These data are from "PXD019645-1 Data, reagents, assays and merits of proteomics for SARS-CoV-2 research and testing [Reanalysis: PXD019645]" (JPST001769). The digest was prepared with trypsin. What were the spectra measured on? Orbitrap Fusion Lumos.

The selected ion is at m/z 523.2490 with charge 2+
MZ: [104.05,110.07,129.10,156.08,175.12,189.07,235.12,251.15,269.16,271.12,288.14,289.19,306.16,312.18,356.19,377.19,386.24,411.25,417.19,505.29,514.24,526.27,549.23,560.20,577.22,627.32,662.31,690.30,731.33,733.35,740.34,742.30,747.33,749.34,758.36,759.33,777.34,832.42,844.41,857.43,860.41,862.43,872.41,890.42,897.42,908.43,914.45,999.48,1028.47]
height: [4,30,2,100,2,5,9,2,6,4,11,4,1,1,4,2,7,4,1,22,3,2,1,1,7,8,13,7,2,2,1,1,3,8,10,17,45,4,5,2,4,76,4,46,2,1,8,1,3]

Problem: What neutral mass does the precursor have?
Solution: 1044.483 Da, found by subtracting 1.00728 from the m/z and multiplying the difference by 2.

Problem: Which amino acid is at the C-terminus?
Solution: Arginine (R).

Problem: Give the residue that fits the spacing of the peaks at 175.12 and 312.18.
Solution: Taking the difference yields 137.06, in agreement with histidine (H), residue mass 137.06.

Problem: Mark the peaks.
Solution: 175.12 y1, 312.18 y2, 411.25 y3, 526.27 y4, 627.32 y5, 758.36 y6, 857.43 y7, 914.45 y8, 189.07 b2, 897.42 y8-NH3, 514.24 precursor-H2O++, 104.05 immonium M, 110.07 immonium H

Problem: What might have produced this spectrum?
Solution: MGVMTDVHR
Probability correct: 99%